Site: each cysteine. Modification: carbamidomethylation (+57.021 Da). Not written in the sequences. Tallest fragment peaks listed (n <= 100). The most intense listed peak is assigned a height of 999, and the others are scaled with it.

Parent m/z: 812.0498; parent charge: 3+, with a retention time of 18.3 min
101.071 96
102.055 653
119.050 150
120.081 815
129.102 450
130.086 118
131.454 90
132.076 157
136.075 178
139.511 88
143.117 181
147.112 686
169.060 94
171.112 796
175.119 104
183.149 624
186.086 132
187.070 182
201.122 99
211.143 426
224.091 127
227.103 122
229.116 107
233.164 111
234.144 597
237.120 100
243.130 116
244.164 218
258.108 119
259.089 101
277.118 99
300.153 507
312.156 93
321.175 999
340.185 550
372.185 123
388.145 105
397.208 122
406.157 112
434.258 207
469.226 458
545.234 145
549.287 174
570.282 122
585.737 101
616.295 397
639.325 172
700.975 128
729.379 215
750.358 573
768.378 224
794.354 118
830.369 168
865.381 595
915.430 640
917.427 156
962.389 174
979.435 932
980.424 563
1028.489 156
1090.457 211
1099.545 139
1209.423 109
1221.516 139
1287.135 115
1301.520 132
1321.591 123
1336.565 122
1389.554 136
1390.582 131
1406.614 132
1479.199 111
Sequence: LGEPIEEFIANNQNDNSDLSSK
Est. probability: 0.99
Runners-up: none
Theoretical neutral mass: 2433.1296 Da | Mass error: -0.8 ppm | Matched intensity: 78% | Bond coverage: 17 of 21 | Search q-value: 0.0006 | Protein match: Uncharacterized protein (DDB_G0289469, Q54HG8) | Residues: 179-200 | Taxon: Dictyostelium discoideum | Observed mass: 2433.128 Da
Peak assignments: 147.112 [y1], 234.144 [y2], 321.175 [y3], 434.258 [y4], 549.287 [y5], 750.358 [y7], 865.381 [y8], 979.435 [y9], 1221.516 [y11], 1406.614 [y13], 171.112 [b2], 300.153 [b3], 397.208 [b4], 639.325 [b6], 768.378 [b7], 915.430 [b8], 1099.545 [b10], 129.102 [y1-H2O], 130.086 [y1-NH3], 962.389 [y9-NH3], 1090.457 [y10-NH3], 545.234 [y10-H2O²⁺], 1389.554 [y13-NH3], 143.117 [a2], 169.060 [int. GE-H2O], 183.149 [int. PI-CO], 186.086 [int. AN], 187.070 [int. GE], 201.122 [int. LS], 211.143 [int. PI], 227.103 [int. EP], 229.116 [int. DL], 243.130 [int. IE], 259.089 [int. EE], 277.118 [int. EF], 340.185 [int. EPI], 388.145 [int. EEF-H2O], 406.157 [int. EEF], 469.226 [int. EPIE], 616.295 [int. PIEEF], 729.379 [int. PIEEFI], 101.071 [imm(Q)], 102.055 [imm(E)], 120.081 [imm(F)]

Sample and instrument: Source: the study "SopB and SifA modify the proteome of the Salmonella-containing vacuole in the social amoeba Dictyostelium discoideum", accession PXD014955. Species in the dataset: Dictyostelium discoideum and Salmonella enterica subsp. enterica serovar Typhimurium str. 14028S. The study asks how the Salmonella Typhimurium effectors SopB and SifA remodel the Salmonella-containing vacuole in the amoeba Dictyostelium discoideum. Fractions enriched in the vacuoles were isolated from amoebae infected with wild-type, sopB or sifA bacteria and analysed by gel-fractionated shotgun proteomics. The sample: fraction: gel slice 4. Protease for the digest: trypsin. Mass spectrometer Q Exactive, fragmentation HCD.